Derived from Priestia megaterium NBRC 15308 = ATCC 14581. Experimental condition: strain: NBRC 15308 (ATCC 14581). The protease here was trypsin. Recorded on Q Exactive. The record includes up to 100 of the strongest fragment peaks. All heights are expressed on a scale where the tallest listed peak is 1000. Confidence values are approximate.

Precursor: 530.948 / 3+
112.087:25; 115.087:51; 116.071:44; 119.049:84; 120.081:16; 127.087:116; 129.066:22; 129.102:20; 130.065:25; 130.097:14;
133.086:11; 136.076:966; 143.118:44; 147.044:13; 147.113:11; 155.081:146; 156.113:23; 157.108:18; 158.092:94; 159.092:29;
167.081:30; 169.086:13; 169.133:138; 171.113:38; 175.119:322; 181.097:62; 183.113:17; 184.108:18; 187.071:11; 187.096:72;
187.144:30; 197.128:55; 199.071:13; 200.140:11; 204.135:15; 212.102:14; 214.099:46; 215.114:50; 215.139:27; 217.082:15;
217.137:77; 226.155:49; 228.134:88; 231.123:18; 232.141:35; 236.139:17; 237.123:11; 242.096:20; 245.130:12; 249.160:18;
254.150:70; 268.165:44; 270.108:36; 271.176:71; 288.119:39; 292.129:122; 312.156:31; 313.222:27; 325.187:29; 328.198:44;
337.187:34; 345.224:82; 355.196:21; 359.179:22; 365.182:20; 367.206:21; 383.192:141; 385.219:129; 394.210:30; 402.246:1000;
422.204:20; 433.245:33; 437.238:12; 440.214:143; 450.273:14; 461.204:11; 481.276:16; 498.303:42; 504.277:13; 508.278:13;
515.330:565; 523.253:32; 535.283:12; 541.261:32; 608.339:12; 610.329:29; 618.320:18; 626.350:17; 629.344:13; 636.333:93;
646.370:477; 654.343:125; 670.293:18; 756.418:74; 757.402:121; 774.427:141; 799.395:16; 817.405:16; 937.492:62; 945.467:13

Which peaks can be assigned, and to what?
175.12 [y1], 345.22 [y3], 402.25 [y4], 515.33 [y5], 646.37 [y6], 774.43 [y7], 937.49 [y8], 155.08 [b2], 254.15 [b3], 325.19 [b4], 440.21 [b5], 541.26 [b6], 654.34 [b7], 817.41 [b8], 945.47 [b9], 157.11 [y1-H2O], 158.09 [y1-NH3], 271.18 [y2-NH3], 328.20 [y3-NH3], 385.22 [y4-NH3], 498.30 [y5-NH3], 629.34 [y6-NH3], 757.40 [y7-NH3], 236.14 [b3-H2O], 422.20 [b5-H2O], 523.25 [b6-H2O], 636.33 [b7-H2O], 799.40 [b8-H2O], 127.09 [a2], 226.16 [a3], 626.35 [a7], 143.12 [internal VA-CO], 169.13 [internal PV-CO], 171.11 [internal VA], 187.07 [internal AD], 187.14 [internal TL-CO], 197.13 [internal PV], 199.07 [internal DT-H2O], 215.14 [internal TL], 217.08 [internal DT], 217.14 [internal MI-CO], 228.13 [internal IGG], 245.13 [internal MI], 268.17 [internal PVA], 270.11 [internal ADT-H2O], 288.12 [internal ADT], 292.13 [internal YQ], 383.19 [internal PVAD], 112.09 [R-NH3 immonium], 136.08 [Y immonium]

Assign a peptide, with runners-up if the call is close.
GPVADTLYQMIGGLR
Probability: 99%

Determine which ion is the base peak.
The ion y4 accounts for m/z 402.246: the last 4 residues (GGLR), charge 1+.